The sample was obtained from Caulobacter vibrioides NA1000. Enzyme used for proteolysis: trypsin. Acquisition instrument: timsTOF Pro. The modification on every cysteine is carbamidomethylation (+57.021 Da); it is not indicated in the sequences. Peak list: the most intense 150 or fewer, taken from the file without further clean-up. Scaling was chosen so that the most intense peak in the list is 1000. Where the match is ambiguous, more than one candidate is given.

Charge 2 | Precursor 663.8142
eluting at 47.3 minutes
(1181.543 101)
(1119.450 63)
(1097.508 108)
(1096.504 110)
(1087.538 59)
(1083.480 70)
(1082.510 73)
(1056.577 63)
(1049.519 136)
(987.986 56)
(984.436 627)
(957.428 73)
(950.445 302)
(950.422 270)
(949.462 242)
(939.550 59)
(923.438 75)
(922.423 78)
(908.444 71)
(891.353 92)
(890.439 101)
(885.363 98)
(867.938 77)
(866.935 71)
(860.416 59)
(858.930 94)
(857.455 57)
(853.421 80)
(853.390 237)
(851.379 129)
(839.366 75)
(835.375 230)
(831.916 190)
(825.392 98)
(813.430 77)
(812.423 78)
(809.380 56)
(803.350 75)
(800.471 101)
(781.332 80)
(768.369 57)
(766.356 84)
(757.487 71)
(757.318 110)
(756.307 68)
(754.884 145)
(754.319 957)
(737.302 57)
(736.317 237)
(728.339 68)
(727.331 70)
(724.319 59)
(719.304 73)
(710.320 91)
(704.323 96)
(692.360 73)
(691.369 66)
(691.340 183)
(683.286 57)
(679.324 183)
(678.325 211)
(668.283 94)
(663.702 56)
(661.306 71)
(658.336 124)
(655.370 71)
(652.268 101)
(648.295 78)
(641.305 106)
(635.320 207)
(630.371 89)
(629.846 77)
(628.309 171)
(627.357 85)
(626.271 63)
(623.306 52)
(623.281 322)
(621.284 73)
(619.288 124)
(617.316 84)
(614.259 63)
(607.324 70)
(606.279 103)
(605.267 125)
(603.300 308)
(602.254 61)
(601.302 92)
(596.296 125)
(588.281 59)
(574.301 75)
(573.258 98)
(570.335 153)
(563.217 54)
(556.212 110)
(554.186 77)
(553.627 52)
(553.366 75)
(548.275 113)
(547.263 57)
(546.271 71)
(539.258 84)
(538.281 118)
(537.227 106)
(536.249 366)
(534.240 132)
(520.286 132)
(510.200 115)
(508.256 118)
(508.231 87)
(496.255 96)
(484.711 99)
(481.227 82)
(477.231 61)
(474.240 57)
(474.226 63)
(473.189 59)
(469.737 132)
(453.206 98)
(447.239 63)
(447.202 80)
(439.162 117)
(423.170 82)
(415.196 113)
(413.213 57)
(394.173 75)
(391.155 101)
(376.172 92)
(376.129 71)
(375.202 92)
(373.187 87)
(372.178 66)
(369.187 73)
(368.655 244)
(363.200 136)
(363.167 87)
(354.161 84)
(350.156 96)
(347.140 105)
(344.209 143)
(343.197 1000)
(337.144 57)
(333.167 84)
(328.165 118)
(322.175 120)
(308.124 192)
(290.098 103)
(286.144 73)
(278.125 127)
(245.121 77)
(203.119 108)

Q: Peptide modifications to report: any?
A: No, nothing to report.

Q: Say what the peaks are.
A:
203.12	a2
328.17	b3
343.20	y3
474.24	y4
546.27	b5
603.30	b6
724.32	y6
766.36	b7
825.39	a8
835.38	b8-H2O
853.39	b8
984.44	b9
1096.50	y10
1097.51	y10 isotope

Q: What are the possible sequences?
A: MVPFAGYSMPVQ (0.99)

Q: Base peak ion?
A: mz=343.197; ion=y3; description=the last 3 residues (PVQ), charge 1+

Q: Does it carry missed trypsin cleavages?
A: No missed sites.